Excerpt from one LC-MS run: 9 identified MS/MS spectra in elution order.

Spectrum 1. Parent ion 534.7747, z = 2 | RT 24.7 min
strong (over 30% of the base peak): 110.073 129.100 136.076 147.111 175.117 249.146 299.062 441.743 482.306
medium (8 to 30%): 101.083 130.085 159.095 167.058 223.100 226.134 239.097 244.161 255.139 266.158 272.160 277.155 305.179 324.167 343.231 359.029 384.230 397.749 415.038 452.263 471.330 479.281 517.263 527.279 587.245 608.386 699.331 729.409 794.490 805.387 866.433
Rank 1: ADDREPPLR (95%)
Mods: none | Bond coverage: 4 of 8 | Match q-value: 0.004 | From protein: Eukaryotic translation initiation factor 3 subunit A (EIF3A, A0A8V0XE72) | Organism: Gallus gallus
Fragment assignments: 175.117 -> y1, 384.230 -> y6++, 441.743 -> y7++, 482.306 -> y4, 587.245 -> b5

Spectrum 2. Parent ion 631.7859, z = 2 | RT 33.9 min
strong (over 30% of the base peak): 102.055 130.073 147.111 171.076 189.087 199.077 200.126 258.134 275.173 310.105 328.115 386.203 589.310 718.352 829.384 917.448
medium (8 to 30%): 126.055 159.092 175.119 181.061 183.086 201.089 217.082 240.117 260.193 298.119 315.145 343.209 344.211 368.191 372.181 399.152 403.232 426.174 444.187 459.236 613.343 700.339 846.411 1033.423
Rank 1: ESEAQEWQQK (99%)
Mods: none | Bond coverage: 8 of 9 | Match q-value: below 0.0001 | From protein: Moesin (MSN, A0A1D5NYK7) | Organism: Gallus gallus
Fragment assignments: 102.055 -> a1, 147.111 -> y1, 159.092 -> imm. W, 189.087 -> a2, 201.089 -> EA internal, 217.082 -> b2, 275.173 -> y2, 315.145 -> WQ internal, 328.115 -> b3-H2O, 386.203 -> y3-NH3, 399.152 -> b4-H2O, 403.232 -> y3, 426.174 -> QEW-H2O internal, 444.187 -> QEW internal, 589.310 -> y4, 700.339 -> y5-H2O, 718.352 -> y5, 829.384 -> y6-NH3, 846.411 -> y6, 917.448 -> y7

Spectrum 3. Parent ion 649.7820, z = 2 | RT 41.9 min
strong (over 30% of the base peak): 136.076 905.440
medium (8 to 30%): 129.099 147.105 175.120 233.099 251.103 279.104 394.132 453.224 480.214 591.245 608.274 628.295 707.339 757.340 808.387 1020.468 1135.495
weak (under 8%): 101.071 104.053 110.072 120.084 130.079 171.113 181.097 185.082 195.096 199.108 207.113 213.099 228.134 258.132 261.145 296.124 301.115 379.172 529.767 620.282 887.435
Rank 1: YDDPTVQSDMK (99%)
Mods: none | Bond coverage: 7 of 10 | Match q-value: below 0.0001
Fragment assignments: 101.071 -> imm. Q, 104.053 -> imm. M, 136.076 -> imm. Y, 171.113 -> PT-CO internal, 181.097 -> PT-H2O internal, 199.108 -> PT internal, 228.134 -> VQ internal, 251.103 -> a2, 296.124 -> y5-NH3++, 453.224 -> y8++, 480.214 -> y4, 591.245 -> y5-NH3, 608.274 -> y5, 628.295 -> PTVQSD internal, 707.339 -> y6, 808.387 -> y7, 887.435 -> y8-H2O, 905.440 -> y8, 1020.468 -> y9, 1135.495 -> y10

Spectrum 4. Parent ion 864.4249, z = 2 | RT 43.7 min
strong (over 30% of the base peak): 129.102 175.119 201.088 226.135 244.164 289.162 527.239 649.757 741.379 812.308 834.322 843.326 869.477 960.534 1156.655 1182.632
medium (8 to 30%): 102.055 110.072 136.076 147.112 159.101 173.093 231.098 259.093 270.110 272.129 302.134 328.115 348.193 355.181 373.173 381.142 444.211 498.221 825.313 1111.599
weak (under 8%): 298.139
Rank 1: EESAEAELKPEAAEPK (90%)
Mods: none | Bond coverage: 7 of 15 | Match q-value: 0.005 | From protein: Protein 4.1 (EPB41, A0A8V0Z185) | Organism: Gallus gallus
Fragment assignments: 102.055 -> a1, 129.102 -> y1-H2O, 147.112 -> y1, 231.098 -> a2, 244.164 -> y2, 259.093 -> b2, 298.139 -> PEA internal, 328.115 -> b3-H2O, 498.221 -> PEAAE internal, 741.379 -> y7, 869.477 -> y8, 1111.599 -> y10, 1182.632 -> y11

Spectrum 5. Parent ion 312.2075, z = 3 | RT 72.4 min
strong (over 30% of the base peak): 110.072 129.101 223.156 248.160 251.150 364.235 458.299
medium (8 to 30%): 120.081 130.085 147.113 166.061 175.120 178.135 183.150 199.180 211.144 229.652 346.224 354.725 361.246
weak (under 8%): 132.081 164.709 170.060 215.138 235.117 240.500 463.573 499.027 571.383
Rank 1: LIHIPLTK (99%)
Mods: none | Bond coverage: 6 of 7 | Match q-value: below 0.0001
Fragment assignments: 110.072 -> imm. H, 129.101 -> y1-H2O, 130.085 -> y1-NH3, 147.113 -> y1, 183.150 -> IP-CO internal, 199.180 -> a2, 211.144 -> IP internal, 215.138 -> LT internal, 223.156 -> IH-CO internal, 229.652 -> y4++, 248.160 -> y2, 251.150 -> IH internal, 346.224 -> b3-H2O, 354.725 -> y6++, 361.246 -> y3, 364.235 -> b3, 458.299 -> y4, 571.383 -> y5

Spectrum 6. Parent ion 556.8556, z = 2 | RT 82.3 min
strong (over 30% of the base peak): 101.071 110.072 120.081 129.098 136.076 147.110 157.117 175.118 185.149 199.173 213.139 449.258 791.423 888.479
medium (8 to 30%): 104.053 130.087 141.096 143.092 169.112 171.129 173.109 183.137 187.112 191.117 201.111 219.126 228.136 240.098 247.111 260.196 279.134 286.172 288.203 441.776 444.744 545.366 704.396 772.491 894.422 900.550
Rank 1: IVQQVTAILK (90%)
Mods: none | Bond coverage: 5 of 9 | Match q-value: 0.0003 | From protein: Proton-coupled zinc antiporter SLC30A5 (SLC30A5, Q5ZLF4) | Organism: Gallus gallus
Fragment assignments: 101.071 -> imm. Q, 130.087 -> y1-NH3, 147.110 -> y1, 260.196 -> y2, 441.776 -> y8-H2O++, 545.366 -> y5, 772.491 -> y7, 900.550 -> y8

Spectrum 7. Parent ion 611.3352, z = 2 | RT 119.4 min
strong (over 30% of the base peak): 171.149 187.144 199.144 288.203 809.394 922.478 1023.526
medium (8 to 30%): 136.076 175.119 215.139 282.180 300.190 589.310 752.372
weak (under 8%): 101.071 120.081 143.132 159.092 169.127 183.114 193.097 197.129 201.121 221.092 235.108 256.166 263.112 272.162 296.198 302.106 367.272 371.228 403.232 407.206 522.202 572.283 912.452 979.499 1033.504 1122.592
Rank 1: VVTLGYWDIR (99%)
Mods: none | Bond coverage: 9 of 9 | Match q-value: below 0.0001 | From protein: Glutathione S-transferase 2 (GSTM2, P20136) | Organism: Gallus gallus
Fragment assignments: 136.076 -> imm. Y, 159.092 -> imm. W, 171.149 -> a2, 175.119 -> y1, 183.114 -> VT-H2O internal, 187.144 -> TL-CO internal, 193.097 -> GY-CO internal, 197.129 -> TL-H2O internal, 199.144 -> b2, 201.121 -> VT internal, 215.139 -> TL internal, 221.092 -> GY internal, 272.162 -> TLG internal, 282.180 -> b3-H2O, 288.203 -> y2, 300.190 -> b3, 371.228 -> VTLG internal, 403.232 -> y3, 522.202 -> GYWD internal, 572.283 -> y4-NH3, 589.310 -> y4, 752.372 -> y5, 809.394 -> y6, 922.478 -> y7, 1023.526 -> y8, 1122.592 -> y9

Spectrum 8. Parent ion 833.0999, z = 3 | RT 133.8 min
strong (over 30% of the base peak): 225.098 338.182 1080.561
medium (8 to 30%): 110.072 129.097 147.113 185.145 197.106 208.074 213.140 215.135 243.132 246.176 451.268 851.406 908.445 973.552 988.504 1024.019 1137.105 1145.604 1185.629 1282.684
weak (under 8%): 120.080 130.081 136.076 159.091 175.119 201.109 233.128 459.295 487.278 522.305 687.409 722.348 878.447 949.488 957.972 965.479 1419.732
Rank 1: SHIIAAEENLHHMIVDLDNVVK (99%)
Mods: none | Bond coverage: 10 of 21 | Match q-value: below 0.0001
Fragment assignments: 110.072 -> imm. H, 147.113 -> y1, 197.106 -> a2, 225.098 -> b2, 338.182 -> b3, 451.268 -> b4, 459.295 -> y4, 522.305 -> b5, 687.409 -> y6, 965.479 -> b9, 988.504 -> y17++, 1024.019 -> y18++, 1080.561 -> y19++, 1137.105 -> y20++, 1282.684 -> y11, 1419.732 -> y12

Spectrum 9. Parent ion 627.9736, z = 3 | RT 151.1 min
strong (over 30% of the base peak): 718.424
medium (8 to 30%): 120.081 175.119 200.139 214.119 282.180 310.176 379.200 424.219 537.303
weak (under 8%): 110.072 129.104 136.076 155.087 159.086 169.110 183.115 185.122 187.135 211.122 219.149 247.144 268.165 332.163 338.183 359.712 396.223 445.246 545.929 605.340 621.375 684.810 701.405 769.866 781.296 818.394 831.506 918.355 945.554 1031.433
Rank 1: VFPGIISHIHVENC[+45.9877]DR (90%)
Mods: methylthio (MMTS) blocking on C14 | Bond coverage: 7 of 15 | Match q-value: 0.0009
Fragment assignments: 110.072 -> imm. H, 120.081 -> imm. F, 175.119 -> y1, 219.149 -> a2, 247.144 -> b2, 268.165 -> PGI internal, 338.183 -> ISH internal, 545.929 -> y14+++, 605.340 -> PGIISH internal, 684.810 -> y11++, 769.866 -> y13++, 781.296 -> y6, 818.394 -> y14++, 918.355 -> y7, 1031.433 -> y8

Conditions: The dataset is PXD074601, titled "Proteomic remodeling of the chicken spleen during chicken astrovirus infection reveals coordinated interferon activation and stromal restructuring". The sample comes from Gallus gallus. Sample conditions: strain: specific-pathogen-free White Leghorn; material: spleen; time: 4 days post-infection. The protease used was trypsin. Instrument of acquisition: Q Exactive.